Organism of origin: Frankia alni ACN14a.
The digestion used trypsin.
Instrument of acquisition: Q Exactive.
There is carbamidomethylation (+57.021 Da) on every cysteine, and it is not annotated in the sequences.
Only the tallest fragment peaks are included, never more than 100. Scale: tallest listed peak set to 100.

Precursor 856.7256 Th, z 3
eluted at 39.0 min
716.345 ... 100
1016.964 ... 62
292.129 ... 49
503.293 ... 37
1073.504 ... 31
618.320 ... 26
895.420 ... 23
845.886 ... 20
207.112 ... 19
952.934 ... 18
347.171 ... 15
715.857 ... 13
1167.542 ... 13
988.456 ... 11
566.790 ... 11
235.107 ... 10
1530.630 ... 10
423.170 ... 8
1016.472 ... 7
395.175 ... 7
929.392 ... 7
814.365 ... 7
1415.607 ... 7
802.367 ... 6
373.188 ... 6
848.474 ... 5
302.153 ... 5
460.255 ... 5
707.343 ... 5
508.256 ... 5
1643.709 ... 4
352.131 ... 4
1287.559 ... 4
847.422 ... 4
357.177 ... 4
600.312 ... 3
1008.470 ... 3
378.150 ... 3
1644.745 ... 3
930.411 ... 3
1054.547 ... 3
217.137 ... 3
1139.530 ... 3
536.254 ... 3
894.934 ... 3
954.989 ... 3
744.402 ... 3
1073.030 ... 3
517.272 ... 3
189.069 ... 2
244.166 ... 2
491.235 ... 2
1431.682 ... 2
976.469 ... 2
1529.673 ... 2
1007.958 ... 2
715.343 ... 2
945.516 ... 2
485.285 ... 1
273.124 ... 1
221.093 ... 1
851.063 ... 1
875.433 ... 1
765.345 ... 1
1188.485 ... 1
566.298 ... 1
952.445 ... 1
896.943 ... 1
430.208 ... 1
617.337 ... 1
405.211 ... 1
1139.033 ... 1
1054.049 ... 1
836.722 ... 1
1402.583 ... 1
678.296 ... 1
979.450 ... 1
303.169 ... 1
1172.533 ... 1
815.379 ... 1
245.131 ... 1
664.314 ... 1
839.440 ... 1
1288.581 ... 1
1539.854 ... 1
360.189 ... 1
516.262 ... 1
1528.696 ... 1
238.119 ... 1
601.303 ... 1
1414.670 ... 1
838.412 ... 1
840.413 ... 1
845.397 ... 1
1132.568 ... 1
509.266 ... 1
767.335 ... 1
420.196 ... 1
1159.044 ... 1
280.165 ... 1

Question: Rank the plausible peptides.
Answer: AYGMLGADVSGDPSDRTAADN[Deamidated]QTVR, almost certain

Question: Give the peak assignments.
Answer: internal GM (189.069), a2 (207.112), internal ML-CO (217.137), internal YG (221.093), b2 (235.107), internal ML (245.131), b3 (292.129), internal GML (302.153), internal YGM (352.131), internal LGAD (357.177), internal MLGA (373.188), a4 (395.175), b4 (423.170), y4-H2O (485.285), y4 (503.293), a5 (508.256), b5 (536.254), y10++ (566.790), y5-H2O (600.312), y5 (618.320), b7 (664.314), y13-H2O++ (707.343), y6-H2O (715.343), y13++ (716.345), y14-NH3++ (765.345), y15++ (802.367), y16++ (845.886), y17++ (895.420), y18++ (952.934), y9 (976.469), y19-H2O++ (979.450), y19++ (988.456), y20-H2O++ (1007.958), y20++ (1016.964), y21++ (1073.504), y10 (1132.568), y22++ (1139.033), y22++ isotope (1139.530), y23++ (1167.542), y13 (1431.682), y14-H2O (1528.696), y14-NH3 (1529.673)

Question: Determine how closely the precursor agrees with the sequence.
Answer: Referenced to the computed m/z of 856.7259, the error is -0.3 ppm.